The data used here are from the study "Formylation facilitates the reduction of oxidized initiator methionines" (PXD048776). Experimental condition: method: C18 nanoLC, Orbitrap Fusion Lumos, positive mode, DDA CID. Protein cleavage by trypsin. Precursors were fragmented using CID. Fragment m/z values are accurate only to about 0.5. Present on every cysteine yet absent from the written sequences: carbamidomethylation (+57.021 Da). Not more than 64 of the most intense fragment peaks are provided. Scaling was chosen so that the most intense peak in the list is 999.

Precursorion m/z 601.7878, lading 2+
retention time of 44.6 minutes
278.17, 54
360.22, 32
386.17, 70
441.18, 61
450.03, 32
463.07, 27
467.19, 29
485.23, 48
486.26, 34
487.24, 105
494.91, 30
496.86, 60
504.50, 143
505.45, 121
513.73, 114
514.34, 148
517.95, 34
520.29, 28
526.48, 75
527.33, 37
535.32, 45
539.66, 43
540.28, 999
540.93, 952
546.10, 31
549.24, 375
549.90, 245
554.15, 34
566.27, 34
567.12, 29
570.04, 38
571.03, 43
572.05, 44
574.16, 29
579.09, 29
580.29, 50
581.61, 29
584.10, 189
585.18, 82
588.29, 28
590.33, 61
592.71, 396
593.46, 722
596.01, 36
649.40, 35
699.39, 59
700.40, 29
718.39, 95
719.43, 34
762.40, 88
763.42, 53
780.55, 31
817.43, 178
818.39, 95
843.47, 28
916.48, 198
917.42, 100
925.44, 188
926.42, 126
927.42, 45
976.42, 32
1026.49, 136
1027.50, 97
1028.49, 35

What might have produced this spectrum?
AHPDVELYTAS - 0.99

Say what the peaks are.
441.18: y4; 554.15: y5 +L; 520.29: b5; 649.40: b6 +E; 762.40: b7 +L; 925.44: b8 +Y; 1026.49: b9 +T; 513.73: b9²⁺; 549.24: b10²⁺ +A; 976.42: y9-H2O; 592.71: p-H2O²⁺; 763.42: b7+i; 926.42: b8+i; 1027.50: b9+i

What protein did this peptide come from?
Uracil phosphoribosyltransferase (upp, P0A8F2), residues 172 to 182.

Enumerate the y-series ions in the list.
y4 and y5.

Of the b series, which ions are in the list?
b5, b6, b7, b8, b9 and b10.

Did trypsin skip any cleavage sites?
The peptide contains none.